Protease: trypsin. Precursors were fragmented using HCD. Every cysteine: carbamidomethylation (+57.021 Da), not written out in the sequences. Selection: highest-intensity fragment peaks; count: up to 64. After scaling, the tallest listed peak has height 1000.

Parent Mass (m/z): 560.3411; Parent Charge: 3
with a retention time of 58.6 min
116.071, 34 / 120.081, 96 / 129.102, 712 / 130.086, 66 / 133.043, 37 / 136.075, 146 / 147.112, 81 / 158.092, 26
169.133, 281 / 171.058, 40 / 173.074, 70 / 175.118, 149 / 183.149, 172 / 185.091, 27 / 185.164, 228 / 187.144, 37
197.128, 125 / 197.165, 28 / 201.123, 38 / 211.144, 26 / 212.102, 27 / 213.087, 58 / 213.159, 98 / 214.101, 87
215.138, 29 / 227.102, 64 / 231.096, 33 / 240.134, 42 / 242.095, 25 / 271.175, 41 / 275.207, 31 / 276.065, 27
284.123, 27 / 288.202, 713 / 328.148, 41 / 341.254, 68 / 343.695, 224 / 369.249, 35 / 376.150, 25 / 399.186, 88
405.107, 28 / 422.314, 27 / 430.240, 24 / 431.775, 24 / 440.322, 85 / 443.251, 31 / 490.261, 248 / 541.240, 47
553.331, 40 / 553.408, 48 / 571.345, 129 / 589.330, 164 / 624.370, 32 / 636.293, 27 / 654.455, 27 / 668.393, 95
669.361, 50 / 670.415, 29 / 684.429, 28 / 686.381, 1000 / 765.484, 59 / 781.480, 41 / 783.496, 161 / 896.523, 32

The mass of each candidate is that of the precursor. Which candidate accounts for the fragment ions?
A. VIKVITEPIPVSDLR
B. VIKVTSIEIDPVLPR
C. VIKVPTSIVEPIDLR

It's A: VIKVITEPIPVSDLR. How many b and y ions match? 13 for A, 4 for B and 5 for C.

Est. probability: 99%
Peak labels: 175.118 (y1), 288.202 (y2), 490.261 (y4), 589.330 (y5), 686.381 (y6), 343.695 (y6++), 896.523 (y8), 213.159 (b2), 341.254 (b3), 440.322 (b4), 553.408 (b5), 654.455 (b6), 783.496 (b7), 158.092 (y1-NH3), 271.175 (y2-NH3), 669.361 (y6-NH3), 422.314 (b4-H2O), 765.484 (b7-H2O), 431.775 (b8-H2O++), 185.164 (a2), 169.133 (internal-PV-CO), 183.149 (internal-PI-CO), 187.144 (internal-IT-CO), 197.128 (internal-PV), 211.144 (internal-PI), 213.087 (internal-TE-H2O), 215.138 (internal-IT), 227.102 (internal-EP), 231.096 (internal-TE), 328.148 (internal-TEP), 399.186 (internal-PVSD), 443.251 (internal-VITE)